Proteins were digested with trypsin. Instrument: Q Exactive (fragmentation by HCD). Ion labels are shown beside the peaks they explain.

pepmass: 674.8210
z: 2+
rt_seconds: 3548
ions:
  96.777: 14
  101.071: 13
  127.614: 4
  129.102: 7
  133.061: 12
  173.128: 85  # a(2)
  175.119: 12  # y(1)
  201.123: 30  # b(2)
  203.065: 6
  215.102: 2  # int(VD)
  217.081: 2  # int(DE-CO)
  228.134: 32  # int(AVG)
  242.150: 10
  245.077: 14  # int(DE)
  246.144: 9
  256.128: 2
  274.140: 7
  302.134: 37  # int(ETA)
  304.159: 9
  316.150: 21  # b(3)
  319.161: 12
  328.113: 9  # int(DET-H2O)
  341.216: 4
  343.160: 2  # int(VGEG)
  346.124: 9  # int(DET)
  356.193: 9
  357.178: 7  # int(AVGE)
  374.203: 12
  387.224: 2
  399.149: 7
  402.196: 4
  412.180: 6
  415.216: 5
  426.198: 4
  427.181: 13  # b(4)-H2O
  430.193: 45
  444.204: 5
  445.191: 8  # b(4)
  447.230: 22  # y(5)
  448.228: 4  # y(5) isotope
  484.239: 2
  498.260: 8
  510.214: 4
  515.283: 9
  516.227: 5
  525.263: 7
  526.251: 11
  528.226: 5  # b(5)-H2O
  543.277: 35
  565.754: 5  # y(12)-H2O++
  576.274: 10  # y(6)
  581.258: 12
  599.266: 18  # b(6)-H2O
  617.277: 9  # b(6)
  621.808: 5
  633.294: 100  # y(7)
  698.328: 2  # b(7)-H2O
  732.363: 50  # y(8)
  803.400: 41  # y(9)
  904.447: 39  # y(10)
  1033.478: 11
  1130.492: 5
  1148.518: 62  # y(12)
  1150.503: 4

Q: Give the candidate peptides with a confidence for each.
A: TVDETAVGEGGSAR
Chance of being right: 99%
Competing matches: none found

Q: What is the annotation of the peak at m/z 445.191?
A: The ion b(4) accounts for m/z 445.191: the first 4 residues (TVDE), charge 1+.